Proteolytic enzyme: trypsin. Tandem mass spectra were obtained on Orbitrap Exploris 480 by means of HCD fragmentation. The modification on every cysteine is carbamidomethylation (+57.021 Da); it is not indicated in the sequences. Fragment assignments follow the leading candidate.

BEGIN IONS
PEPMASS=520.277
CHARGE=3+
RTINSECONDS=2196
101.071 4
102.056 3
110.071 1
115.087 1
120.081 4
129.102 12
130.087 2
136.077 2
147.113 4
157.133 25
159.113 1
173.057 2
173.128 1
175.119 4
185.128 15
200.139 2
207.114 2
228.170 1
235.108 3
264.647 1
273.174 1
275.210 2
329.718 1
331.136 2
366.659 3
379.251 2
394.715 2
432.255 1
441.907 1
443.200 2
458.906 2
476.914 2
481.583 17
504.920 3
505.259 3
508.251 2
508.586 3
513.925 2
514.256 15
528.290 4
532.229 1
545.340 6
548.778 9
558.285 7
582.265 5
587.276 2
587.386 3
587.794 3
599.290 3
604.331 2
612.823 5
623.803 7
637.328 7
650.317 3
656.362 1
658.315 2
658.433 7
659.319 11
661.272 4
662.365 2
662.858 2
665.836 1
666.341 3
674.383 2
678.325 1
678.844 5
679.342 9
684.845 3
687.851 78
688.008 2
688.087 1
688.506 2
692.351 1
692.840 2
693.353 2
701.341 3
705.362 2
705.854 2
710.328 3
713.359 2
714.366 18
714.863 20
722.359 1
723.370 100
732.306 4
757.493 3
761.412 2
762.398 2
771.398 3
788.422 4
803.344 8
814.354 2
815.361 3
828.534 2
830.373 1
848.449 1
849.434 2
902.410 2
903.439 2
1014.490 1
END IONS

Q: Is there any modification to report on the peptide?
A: No reportable modification.

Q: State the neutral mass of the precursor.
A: The expression (m/z − 1.00728) × 3 evaluates to 1557.809 Da.

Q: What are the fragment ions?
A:
723.370,y12++
687.851,y11++
157.133,a2
714.863,y12-NH3++
714.366,y12-H2O++
185.128,b2
129.102,y1-H2O
679.342,y11-NH3++
637.328,y10++
545.340,y4
678.844,y11-H2O++
147.113,y1
788.422,y6
587.794,y9++
102.056,imm(E)
771.398,b7
394.715,y6++
130.087,y1-NH3
458.906,y11+++
674.383,y5
273.174,y4++
1014.490,b9
432.255,y3

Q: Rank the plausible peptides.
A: IATVRDDNELREK (prob. 0.99)